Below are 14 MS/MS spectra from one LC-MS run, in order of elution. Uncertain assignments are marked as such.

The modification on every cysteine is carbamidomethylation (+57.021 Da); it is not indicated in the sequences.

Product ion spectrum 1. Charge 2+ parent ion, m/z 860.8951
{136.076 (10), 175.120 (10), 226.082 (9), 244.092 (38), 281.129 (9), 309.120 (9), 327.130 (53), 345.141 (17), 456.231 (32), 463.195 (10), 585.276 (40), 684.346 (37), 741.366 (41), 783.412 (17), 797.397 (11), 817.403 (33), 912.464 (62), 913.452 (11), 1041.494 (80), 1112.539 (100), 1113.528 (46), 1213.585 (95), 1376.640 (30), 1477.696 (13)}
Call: ENTYTAEEVVESGHR
ID confidence: 0.99
PTMs: none; Share of listed intensity explained: 79%; Source protein: DUF1134 domain-containing protein (BruAb1_1583, Q57BS6); Precursor neutral mass: 1719.776 Da; Residues whose order the peaks leave open: E1-N2, S12-H14
Assigned peaks: y1 (175.12), y4 (456.23), y5 (585.28), y6 (684.35), y7 (783.41), y8 (912.46), y9 (1041.49), y10 (1112.54), y11 (1213.59), y12 (1376.64), y13 (1477.70), b2 (244.09), b3 (345.14), b2-H2O (226.08), b3-H2O (327.13), imm(Y) (136.08)

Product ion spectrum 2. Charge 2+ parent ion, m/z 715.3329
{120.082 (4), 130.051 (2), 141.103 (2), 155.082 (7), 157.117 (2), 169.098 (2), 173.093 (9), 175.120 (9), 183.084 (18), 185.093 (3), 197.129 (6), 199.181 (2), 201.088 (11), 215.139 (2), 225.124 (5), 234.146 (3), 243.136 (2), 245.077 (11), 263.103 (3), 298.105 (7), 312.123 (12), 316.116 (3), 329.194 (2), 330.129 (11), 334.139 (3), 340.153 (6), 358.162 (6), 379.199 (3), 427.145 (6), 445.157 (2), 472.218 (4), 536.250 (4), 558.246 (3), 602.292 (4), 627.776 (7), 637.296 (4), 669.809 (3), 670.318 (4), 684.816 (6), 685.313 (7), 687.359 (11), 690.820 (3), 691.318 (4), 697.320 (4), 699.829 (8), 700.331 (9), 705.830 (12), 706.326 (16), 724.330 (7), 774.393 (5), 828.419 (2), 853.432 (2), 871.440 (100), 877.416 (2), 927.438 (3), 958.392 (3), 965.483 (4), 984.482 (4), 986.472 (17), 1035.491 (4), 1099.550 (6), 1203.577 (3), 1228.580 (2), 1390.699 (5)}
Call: none found
Precursor neutral mass: 1428.651 Da

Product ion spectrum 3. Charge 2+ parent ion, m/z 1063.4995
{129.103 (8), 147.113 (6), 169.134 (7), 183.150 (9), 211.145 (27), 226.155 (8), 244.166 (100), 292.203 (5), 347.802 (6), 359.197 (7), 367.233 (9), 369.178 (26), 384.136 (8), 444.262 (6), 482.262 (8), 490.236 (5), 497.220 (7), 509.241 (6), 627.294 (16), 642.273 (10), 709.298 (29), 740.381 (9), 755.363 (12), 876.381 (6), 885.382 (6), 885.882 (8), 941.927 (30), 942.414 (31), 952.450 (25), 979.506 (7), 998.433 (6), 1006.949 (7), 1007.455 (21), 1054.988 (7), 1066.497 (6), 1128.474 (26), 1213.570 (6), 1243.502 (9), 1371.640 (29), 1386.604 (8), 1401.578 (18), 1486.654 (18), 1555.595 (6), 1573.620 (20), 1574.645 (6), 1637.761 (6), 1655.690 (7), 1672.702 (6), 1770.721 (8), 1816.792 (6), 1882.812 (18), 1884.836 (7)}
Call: IPVGDGTN(deam)GTFNPDLHMDPK
ID confidence: 0.99
PTMs: deamidation on N8; Share of listed intensity explained: 67%; Source protein: 3-oxoacyl-[acyl-carrier-protein] synthase 2 (fabF, Q57EQ6); Precursor neutral mass: 2124.984 Da; Residues whose order the peaks leave open: G6-T7, G9-T10, P13-D14
Assigned peaks: y1 (147.11), y2 (244.17), y3 (359.20), y4 (490.24), y5 (627.29), y6 (740.38), y8 (952.45), y9 (1066.50), y10 (1213.57), y12 (1371.64), y13 (1486.65), y17 (1816.79), y19++ (1006.95), b2 (211.15), b4 (367.23), b5 (482.26), b8 (755.36), b14 (1386.60), b18 (1882.81), b18++ (941.93), y1-H2O (129.10), y2-H2O (226.16), y19-NH3++ (998.43), b3-H2O (292.20), a2 (183.15), precursor-NH3++ (1054.99), internal PVGD (369.18), internal HMD (384.14), internal DLHM (497.22), internal PDLHMD (709.30)

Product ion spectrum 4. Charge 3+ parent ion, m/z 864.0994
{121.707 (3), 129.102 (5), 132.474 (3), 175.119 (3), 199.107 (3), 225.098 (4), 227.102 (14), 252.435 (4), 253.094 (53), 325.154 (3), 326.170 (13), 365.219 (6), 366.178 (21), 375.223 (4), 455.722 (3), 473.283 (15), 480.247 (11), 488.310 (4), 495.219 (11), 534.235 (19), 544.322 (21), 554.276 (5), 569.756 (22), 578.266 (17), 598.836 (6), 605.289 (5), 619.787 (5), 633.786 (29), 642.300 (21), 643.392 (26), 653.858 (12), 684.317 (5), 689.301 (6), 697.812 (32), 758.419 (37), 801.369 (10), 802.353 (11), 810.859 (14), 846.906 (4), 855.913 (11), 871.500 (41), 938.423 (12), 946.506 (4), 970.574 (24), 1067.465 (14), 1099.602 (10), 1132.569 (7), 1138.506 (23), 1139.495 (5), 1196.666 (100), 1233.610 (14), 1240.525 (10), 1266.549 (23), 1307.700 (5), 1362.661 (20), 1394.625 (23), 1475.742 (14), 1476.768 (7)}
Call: unknown
Precursor neutral mass: 2589.276 Da

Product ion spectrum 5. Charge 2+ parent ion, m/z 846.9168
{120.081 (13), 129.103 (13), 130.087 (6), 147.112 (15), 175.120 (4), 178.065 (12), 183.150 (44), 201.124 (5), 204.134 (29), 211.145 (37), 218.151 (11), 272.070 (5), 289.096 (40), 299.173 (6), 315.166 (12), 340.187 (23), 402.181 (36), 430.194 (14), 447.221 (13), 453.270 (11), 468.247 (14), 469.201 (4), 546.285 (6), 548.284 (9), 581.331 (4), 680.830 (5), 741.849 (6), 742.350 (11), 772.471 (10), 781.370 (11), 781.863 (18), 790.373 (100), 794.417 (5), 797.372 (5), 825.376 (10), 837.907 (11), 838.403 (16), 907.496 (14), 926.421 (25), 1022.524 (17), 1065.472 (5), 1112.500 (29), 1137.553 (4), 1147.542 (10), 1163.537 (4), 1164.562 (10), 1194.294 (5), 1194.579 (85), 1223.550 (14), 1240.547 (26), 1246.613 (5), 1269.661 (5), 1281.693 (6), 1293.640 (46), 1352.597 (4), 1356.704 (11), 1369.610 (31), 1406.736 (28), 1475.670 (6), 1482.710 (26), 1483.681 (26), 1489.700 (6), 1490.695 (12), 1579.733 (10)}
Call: IPLEQWTQEVNEGK + a sodium ion in place of a proton (+21.982 Da) (site open)
ID confidence: 0.90
Source protein: Acyl carrier protein AcpXL (BruAb1_0867, Q57DQ1); Precursor neutral mass: 1691.819 Da
Assigned peaks: y1 (147.11), y2 (204.13), y4 (447.22), y5 (546.29), y7 (825.38), y8 (926.42), y9 (1112.50), y10 (1240.55), y11 (1369.61), y12++ (741.85), y13 (1579.73), y13++ (790.37), b2 (211.15), b4 (453.27), b5 (581.33), b9 (1147.54), b10 (1246.61), b12 (1489.70), y1-H2O (129.10), y1-NH3 (130.09), y3-H2O (315.17), y4-NH3 (430.19), y10-NH3 (1223.55), y13-H2O++ (781.37), y13-NH3++ (781.86), a2 (183.15), precursor-H2O++ (837.91), precursor-NH3++ (838.40), internal PLE (340.19), internal PLEQ (468.25)

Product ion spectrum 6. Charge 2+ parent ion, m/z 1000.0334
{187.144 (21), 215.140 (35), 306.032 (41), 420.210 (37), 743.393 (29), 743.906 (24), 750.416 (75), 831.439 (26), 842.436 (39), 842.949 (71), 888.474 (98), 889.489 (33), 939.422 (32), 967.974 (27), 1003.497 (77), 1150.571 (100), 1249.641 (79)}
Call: TLTPTHVVFN(deam)GAVGALTGDK
ID confidence: 0.90
PTMs: deamidation on N10; Share of listed intensity explained: 70%; Source protein: Copper-containing nitrite reductase (BruAb2_0919, Q576X9); Precursor neutral mass: 1998.052 Da; Residues whose order the peaks leave open: T1-L2, P4-T5, H6-V7, G11-L16, T17-K20
Assigned peaks: y4 (420.21), y10 (888.47), y11 (1003.50), y12 (1150.57), y13 (1249.64), y15++ (743.39), y17++ (842.44), b2 (215.14), b7 (750.42), a2 (187.14)

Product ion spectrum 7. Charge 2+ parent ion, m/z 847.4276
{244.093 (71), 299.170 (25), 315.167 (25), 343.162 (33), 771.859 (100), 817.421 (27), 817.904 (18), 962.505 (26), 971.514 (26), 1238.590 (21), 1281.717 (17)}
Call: GGEVIFEKPFLSGEAN
ID confidence: 0.90
PTMs: none; Share of listed intensity explained: 45%; Source protein: Sugar transporter (BruAb2_0291, Q579F9); Precursor neutral mass: 1692.841 Da; Residues whose order the peaks leave open: G1-E3, F6-E7, K8-N16
Assigned peaks: y9 (962.51), y11 (1238.59), b3 (244.09), b4 (343.16), a4 (315.17)

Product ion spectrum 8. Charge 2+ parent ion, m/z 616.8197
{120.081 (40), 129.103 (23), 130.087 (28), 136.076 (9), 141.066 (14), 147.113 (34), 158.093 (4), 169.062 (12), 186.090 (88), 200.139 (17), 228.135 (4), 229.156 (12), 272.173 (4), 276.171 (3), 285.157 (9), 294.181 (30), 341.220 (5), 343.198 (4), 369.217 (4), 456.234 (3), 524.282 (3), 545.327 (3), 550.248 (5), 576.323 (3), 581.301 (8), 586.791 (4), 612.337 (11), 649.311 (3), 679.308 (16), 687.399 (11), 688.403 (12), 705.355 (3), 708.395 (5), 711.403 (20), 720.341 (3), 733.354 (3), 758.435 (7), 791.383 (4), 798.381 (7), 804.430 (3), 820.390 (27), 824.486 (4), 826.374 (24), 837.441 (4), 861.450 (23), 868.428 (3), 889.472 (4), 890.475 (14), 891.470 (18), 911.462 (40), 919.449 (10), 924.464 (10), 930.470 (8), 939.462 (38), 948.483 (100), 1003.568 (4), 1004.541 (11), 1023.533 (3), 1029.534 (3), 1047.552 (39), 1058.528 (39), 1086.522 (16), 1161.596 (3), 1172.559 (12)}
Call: ANVSGVEFLFK with a sodium ion in place of a proton (+21.982 Da) (unlocalised)
ID confidence: 0.90
Source protein: Dihydrolipoyl dehydrogenase (lpdA-2, Q57AY0); Precursor neutral mass: 1231.625 Da
Assigned peaks: y1 (147.11), y2 (294.18), y5 (705.36), y6 (804.43), y7 (861.45), y8 (948.48), y9 (1047.55), y9++ (524.28), y10 (1161.60), y10++ (581.30), b2 (186.09), b3 (285.16), b7 (679.31), b8 (826.37), b9 (939.46), b10 (1086.52), y1-H2O (129.10), y1-NH3 (130.09), y2-H2O (276.17), y8-H2O (930.47), y9-H2O (1029.53), b2-NH3 (169.06), a2 (158.09), a8 (798.38), a9 (911.46), a10 (1058.53), internal VSGV (343.20), imm(F) (120.08)

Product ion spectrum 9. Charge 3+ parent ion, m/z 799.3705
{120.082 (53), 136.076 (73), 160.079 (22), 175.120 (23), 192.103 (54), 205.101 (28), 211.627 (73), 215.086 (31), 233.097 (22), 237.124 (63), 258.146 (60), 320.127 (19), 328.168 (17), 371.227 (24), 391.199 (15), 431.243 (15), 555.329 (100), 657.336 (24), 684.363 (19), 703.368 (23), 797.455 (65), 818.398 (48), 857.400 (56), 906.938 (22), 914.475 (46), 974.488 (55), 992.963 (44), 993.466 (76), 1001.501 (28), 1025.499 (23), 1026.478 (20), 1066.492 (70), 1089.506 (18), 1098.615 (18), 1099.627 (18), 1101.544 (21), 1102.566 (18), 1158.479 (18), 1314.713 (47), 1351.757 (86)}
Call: YTFGDVSVESTVDGVDTQALDR with a sodium ion in place of a proton (+21.982 Da) (unlocalised)
ID confidence: 0.40
Precursor neutral mass: 2395.090 Da
Assigned peaks: y1 (175.12), y6 (703.37), y7 (818.40), y9 (974.49), y10 (1089.51), y16++ (857.40), y17++ (906.94), y19++ (992.96), y20++ (1066.49), a2 (237.12), internal FGD (320.13), imm(F) (120.08), imm(Y) (136.08), y19++ isotope (993.47)

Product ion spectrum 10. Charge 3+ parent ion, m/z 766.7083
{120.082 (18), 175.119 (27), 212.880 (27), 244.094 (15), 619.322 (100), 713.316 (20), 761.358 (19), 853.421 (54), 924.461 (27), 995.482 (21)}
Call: ESAETVDADTVALAASFPPSYR picked at isotope +1
ID confidence: 0.60
Precursor neutral mass: 2297.103 Da (M+1 peak)
Assigned peaks: y1 (175.12), y5 (619.32), y7 (853.42), y8 (924.46), y9 (995.48), imm(F) (120.08)

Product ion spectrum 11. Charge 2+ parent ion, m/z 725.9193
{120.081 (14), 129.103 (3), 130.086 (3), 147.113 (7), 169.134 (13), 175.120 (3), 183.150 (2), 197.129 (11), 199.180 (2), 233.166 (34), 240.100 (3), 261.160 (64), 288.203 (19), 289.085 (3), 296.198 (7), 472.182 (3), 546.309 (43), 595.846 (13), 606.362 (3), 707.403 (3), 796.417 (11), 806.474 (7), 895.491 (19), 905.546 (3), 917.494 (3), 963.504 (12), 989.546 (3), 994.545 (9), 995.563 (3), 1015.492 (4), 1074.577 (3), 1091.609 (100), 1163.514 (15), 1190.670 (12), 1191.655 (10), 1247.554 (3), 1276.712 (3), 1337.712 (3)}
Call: LFVPVVVTAENLK + a sodium ion in place of a proton (+21.982 Da) (site open)
ID confidence: 0.90
Source protein: Hypothetical sugar ABC transporter periplasmic sugar-binding protein (BruAb2_0915, Q576Y3); Precursor neutral mass: 1449.824 Da
Assigned peaks: y1 (147.11), y7 (796.42), y8 (895.49), y9 (994.55), y10 (1091.61), y10++ (546.31), y11 (1190.67), y11++ (595.85), b2 (261.16), b11 (1191.66), y1-H2O (129.10), y1-NH3 (130.09), y10-NH3 (1074.58), a2 (233.17), internal VP-CO (169.13), internal VP (197.13), internal VPV (296.20), imm(F) (120.08)

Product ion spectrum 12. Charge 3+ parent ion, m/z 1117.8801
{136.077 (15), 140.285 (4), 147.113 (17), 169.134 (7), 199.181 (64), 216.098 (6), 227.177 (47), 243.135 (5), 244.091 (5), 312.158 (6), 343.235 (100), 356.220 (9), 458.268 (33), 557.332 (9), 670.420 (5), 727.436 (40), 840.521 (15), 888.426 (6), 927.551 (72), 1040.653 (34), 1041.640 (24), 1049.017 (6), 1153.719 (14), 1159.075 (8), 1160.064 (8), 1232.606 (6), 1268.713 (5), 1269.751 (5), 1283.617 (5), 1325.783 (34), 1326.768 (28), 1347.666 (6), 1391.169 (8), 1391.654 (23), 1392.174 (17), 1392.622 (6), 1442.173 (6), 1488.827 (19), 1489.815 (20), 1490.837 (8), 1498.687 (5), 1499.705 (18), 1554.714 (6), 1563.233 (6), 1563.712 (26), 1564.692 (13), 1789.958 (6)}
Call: ILENTSETFGYNTANGEYGDLISLGIVDPVK, carrying a sodium ion in place of a proton (+21.982 Da) at an undetermined site
ID confidence: 0.90
Source protein: Chaperonin GroEL (groEL, P0CB35); Precursor neutral mass: 3350.618 Da
Assigned peaks: y1 (147.11), y3 (343.24), y4 (458.27), y5 (557.33), y6 (670.42), y7 (727.44), y8 (840.52), y9 (927.55), y10 (1040.65), y11 (1153.72), y13 (1325.78), y14 (1488.83), y20++ (1049.02), y22++ (1159.08), y23++ (1232.61), y25++ (1347.67), y26++ (1391.17), y28++ (1498.69), y29++ (1563.23), b2 (227.18), b3 (356.22), b8 (888.43), y29-NH3++ (1554.71), a2 (199.18), internal NT (216.10), internal LE (243.14), internal EN (244.09), internal VDP (312.16), imm(Y) (136.08)

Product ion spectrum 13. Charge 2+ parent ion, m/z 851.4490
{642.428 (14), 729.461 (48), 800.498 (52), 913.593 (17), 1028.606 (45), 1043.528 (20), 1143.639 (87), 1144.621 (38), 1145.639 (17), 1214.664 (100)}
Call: MAN(deam)GLADDLASAVLLAR
ID confidence: 0.90
PTMs: deamidation on N3; Share of listed intensity explained: 83%; Source protein: Coenzyme A biosynthesis bifunctional protein CoaBC (coaBC, Q576Q2); Precursor neutral mass: 1700.883 Da; Residues whose order the peaks leave open: M1-L5, A12-R17
Assigned peaks: y6 (642.43), y7 (729.46), y8 (800.50), y9 (913.59), y10 (1028.61), y11 (1143.64), y12 (1214.66)

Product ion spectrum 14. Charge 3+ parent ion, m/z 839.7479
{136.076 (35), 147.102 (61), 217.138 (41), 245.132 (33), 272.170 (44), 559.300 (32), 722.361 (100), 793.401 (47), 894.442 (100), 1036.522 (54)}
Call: MITDGLVDAGLTYEAATAYWTPR picked at isotope +2
ID confidence: 0.90
PTMs: none; Share of listed intensity explained: 89%; Source protein: Glycine--tRNA ligase beta subunit (glyS, Q57EW1); Precursor neutral mass: 2516.222 Da (M+2 peak); Residues whose order the peaks leave open: M1-I2, T3-E14, W20-T21, P22-R23
Assigned peaks: y2 (272.17), y4 (559.30), y5 (722.36), y6 (793.40), y7 (894.44), y9 (1036.52), b2 (245.13), a2 (217.14), imm(Y) (136.08)

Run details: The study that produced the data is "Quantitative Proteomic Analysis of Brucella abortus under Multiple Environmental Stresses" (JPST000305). The sample is from Brucella abortus. The proteins had been digested by trypsin. Data acquired on Q Exactive.